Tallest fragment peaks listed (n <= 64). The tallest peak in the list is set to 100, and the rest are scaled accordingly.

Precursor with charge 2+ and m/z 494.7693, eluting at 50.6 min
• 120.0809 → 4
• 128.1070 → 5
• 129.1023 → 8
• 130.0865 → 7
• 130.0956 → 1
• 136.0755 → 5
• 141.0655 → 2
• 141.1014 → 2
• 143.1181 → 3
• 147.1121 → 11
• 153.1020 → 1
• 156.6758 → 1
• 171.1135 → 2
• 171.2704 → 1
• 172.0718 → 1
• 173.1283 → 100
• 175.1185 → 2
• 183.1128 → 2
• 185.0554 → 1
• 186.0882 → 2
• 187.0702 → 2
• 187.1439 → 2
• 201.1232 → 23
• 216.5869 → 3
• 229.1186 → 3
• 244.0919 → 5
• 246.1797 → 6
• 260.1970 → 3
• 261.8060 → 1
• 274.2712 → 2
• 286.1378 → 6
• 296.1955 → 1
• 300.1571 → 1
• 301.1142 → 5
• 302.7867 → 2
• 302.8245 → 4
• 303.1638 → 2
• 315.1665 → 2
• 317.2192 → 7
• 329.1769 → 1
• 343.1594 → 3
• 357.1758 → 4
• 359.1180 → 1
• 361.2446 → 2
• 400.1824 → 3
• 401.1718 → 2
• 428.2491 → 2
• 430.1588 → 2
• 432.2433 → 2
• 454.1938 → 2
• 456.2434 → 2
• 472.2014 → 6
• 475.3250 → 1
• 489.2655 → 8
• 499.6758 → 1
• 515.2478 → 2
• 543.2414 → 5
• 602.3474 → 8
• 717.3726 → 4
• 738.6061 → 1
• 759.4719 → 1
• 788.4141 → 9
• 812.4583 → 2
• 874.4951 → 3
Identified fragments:
147.1121  y1
246.1797  y2
317.2192  y3
432.2433  y4
489.2655  y5
602.3474  y6
717.3726  y7
788.4141  y8
201.1232  b2
129.1023  y1-H2O
130.0865  y1-NH3
183.1128  b2-H2O
173.1283  a2
143.1181  IG-CO internal
171.1135  IG internal
187.0702  AD internal
229.1186  DI internal
244.0919  GDA internal
286.1378  DIG internal
343.1594  GDAV internal
357.1758  ADIG internal
Plausible peptides: {"SLADIGDAVK": 0.99}
Theoretical neutral mass: 987.5237 Da; Matched intensity: 69%; Cleavages seen: 8 of 9; From protein: Succinate--CoA ligase [ADP-forming] subunit alpha (sucD, B4ESR2); Taxon: Proteus mirabilis; Neutral mass: 987.524 Da; Order taken from the database: S1-L2

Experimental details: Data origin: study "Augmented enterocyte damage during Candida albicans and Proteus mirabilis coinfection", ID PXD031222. The study covers Candida albicans and Proteus mirabilis HI4320. Experimental condition: strain: HI4320; medium: KBM cell culture medium; treatment: none (unconditioned medium); time: 5 h. Digestion was done with trypsin. Source instrument: Q Exactive HF.